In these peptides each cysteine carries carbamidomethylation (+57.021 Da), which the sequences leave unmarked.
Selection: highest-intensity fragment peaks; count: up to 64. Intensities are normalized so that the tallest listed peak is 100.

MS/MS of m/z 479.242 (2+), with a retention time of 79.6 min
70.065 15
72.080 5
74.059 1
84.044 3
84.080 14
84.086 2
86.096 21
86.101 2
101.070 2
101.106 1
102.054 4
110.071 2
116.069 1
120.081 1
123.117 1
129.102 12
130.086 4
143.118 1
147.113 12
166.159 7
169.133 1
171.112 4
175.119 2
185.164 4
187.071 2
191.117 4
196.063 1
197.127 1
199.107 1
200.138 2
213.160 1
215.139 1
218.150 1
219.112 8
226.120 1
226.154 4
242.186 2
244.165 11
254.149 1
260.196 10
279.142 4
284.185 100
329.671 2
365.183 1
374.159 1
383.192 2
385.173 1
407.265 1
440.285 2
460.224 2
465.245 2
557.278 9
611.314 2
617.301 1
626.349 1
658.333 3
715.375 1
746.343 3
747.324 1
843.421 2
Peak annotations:
70.065,imm(P)
74.059,imm(T)
84.044,imm(E-H2O)
86.096,imm(L/I)
102.054,a_1
175.119,y_1
187.071,b_2
279.142,y_7^2+
329.671,y_8^2+
383.192,b_4-H2O
460.224,y_6
557.278,y_7
658.333,y_8
Top candidate: EGLTPGGGGGR 0.80
Precursor neutral mass: 956.469 Da

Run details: The material is from Danio rerio. The enzyme used for digestion was trypsin. The peptides were measured on Q Exactive.